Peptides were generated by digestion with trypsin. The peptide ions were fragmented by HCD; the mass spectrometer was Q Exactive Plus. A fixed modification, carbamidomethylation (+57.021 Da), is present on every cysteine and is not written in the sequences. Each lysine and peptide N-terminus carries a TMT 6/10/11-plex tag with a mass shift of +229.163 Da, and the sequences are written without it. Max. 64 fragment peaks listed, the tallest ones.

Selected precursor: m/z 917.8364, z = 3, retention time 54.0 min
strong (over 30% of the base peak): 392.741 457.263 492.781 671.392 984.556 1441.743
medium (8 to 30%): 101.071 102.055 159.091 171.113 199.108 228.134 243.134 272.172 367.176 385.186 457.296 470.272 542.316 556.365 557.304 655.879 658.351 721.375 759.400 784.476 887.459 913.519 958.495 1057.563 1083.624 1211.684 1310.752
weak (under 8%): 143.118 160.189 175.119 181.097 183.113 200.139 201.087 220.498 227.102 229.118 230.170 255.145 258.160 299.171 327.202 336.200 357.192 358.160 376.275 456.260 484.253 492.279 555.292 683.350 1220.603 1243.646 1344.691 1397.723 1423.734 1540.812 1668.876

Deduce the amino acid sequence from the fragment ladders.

The precursor has m/z 917.8364 and charge 3+, which gives a neutral mass of 2750.487 Da.

y fragments, read from the C-terminus, starting with one water and one proton (19.018):
y1 175.119: +156.101 = R
y2 272.172: +97.053 = P
y4 470.272: +198.100 = maybe P + T; order not shown
y5 557.304: +87.032 = S
y6 658.351: +101.047 = T
y7 759.400: +101.049 = T
y8 887.459: +128.059 = Q
y9 958.495: +71.036 = A
y10 1057.563: +99.068 = V
y11 1243.646: +186.083 = W
y12 1344.691: +101.045 = T
y13 1441.743: +97.052 = P
y14 1540.812: +99.069 = V
y15 1668.876: +128.064 = Q
Mass difference, last y ion to MH+: 1082.62 = an unresolved gap

b series from the N-terminal end, starting value H+ (1.007):
b ion 457.296: +456.289 = maybe A + R, or L/I + N, or Q + V, after taking off the terminal +229.16; order not shown
b ion 556.365: +99.069 = V
b ion 671.392: +115.027 = D
b ion 784.476: +113.084 = L/I
b ion 913.519: +129.043 = E
b ion 984.556: +71.037 = A
b ion 1083.624: +99.068 = V
b ion 1211.684: +128.060 = Q
b ion 1310.752: +99.068 = V

Combined: [456.289]VDLEAVQVPTWVAQTTS[198.100]PR. These steps give only the mass of each gap. L is written for L/I.

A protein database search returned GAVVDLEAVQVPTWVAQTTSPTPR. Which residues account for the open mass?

(+229.16)-GAV weighs 456.290, for the gap of 456.289.
PT weighs 198.100, for the gap of 198.100.
Total: 2750.481 Da calculated, 2750.487 Da from the precursor.

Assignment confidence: 0.99
Ion assignments: Imm-Q (101.071); Imm-E (102.055); internal AV-CO (143.118); Imm-W (159.091); internal AV (171.113); y1 (175.119); internal PT-H2O (181.097); internal PT (199.108); internal VQ-CO (200.139); internal EA (201.087); internal VQ (228.134); internal DL (229.118); tag ion (230.170); internal LE (243.134); y2-NH3 (255.145); y2 (272.172); internal AVQ (299.171); internal VQV (327.202); internal WVA (357.192); internal DLE (358.160); internal PTW-H2O (367.176); internal PTW (385.186); b3 (457.296); y4 (470.272); internal VPTW (484.253); internal PTWVA (555.292); b4 (556.365); y5 (557.304); y6 (658.351); b5 (671.392); internal PTWVAQ (683.350); y13^2+ (721.375); y7 (759.400); b6 (784.476); y8 (887.459); b7 (913.519); y9 (958.495); b8 (984.556); y10 (1057.563); b9 (1083.624); b10 (1211.684); y11 (1243.646); b11 (1310.752); y12 (1344.691); y13-H2O (1423.734); y13 (1441.743); y14 (1540.812); y15 (1668.876)